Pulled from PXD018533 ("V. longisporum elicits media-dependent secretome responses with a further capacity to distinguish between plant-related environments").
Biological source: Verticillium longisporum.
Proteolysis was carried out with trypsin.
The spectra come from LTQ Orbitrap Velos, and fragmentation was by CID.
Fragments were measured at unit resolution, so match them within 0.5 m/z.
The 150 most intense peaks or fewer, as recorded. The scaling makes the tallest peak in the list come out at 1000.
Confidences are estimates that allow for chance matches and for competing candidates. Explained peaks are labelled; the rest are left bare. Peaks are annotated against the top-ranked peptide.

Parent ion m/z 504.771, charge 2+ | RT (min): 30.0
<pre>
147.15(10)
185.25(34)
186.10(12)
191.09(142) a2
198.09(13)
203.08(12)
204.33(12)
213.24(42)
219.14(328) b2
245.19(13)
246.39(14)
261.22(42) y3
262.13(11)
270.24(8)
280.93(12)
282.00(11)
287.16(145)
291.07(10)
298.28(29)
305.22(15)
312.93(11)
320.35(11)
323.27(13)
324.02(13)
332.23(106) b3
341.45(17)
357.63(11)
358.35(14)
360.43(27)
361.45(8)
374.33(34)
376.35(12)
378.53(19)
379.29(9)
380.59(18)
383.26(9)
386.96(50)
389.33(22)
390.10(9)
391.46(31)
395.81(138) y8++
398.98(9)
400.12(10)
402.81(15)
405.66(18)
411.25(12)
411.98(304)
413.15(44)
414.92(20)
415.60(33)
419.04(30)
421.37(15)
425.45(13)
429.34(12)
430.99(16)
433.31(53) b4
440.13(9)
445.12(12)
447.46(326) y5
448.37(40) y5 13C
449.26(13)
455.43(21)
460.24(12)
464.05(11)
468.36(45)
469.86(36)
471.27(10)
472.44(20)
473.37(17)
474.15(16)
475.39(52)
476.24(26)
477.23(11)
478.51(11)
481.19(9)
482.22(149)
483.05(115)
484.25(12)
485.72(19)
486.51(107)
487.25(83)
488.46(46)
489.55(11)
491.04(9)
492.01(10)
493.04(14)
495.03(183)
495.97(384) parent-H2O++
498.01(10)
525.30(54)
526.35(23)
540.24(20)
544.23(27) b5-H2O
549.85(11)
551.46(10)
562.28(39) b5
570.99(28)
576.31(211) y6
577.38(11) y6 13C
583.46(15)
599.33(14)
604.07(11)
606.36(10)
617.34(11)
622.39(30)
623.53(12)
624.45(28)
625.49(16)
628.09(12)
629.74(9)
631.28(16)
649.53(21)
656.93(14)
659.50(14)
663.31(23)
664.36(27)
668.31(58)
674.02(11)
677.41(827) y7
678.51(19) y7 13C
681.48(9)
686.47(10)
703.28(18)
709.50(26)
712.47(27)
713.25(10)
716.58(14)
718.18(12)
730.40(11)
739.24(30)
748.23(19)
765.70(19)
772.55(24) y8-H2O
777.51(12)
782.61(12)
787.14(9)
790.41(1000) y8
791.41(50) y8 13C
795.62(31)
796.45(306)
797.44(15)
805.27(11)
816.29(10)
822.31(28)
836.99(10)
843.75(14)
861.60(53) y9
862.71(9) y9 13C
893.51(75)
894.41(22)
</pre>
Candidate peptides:
1) FAITESVGGK, probability 99%
Modified residues: none
Calculated monoisotopic mass: 1007.5288 Da
Intensity explained: 51%
Bond coverage: 6 of 9
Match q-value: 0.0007
Observed mass: 1007.527 Da
Order not shown by the fragments: S6-V7, G8-K10